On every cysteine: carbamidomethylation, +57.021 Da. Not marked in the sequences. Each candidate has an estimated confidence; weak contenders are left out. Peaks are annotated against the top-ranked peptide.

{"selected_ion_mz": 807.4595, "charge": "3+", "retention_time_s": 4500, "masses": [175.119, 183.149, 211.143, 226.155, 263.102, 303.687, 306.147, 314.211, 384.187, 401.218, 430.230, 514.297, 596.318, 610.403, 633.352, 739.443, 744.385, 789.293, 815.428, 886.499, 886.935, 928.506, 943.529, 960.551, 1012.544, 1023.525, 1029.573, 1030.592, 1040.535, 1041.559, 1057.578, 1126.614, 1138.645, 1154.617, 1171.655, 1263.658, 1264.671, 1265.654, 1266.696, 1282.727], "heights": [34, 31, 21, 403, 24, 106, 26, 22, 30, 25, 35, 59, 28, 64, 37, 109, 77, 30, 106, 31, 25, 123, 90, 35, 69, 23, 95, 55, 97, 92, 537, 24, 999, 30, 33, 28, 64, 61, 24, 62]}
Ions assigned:
  175.119 y1 +R
  401.218 y3 +PE
  514.297 y4 +I
  744.385 y6 +TE
  815.428 y7 +A
  928.506 y8 +L
  1138.645 y10 +PL
  610.403 b5
  739.443 b6 +E
  943.529 b8 +FG
  1057.578 b9 +N
  1154.617 b10 +P
  1282.727 b11 +K
  384.187 y3-NH3
  633.352 b11-NH3²⁺
  183.149 internal PL-CO
  211.143 internal PL
  226.155 internal PK
First choice: VRQIIEFGNPKPLLATEIPER, 99%
Mods: none
Elemental formula: C110H182N30O31
Precursor mass error: -0.8 ppm
Cleavages seen: 12 of 20
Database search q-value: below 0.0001
Protein match: Universal stress protein (IGS65_009305, A0AAX1K329)
Location: 83-103
Observed mass: 2419.357 Da
Order not shown by the fragments: V1-I5, F7-G8, P12-L13, T16-E17, P19-E20

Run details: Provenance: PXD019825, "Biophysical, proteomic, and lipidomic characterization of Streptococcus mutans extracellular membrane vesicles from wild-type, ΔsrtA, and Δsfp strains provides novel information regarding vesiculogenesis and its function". This one is from Streptococcus mutans serotype C. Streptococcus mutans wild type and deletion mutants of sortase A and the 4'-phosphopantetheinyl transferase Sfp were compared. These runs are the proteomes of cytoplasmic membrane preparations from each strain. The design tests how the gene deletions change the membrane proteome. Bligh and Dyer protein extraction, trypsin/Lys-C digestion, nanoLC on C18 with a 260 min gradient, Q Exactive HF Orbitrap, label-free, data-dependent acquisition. Conditions of this sample: material: cytoplasmic membrane; medium: Terleckyj defined medium; genotype: wild type. The proteins had been digested by trypsin. Instrument: Q Exactive HF.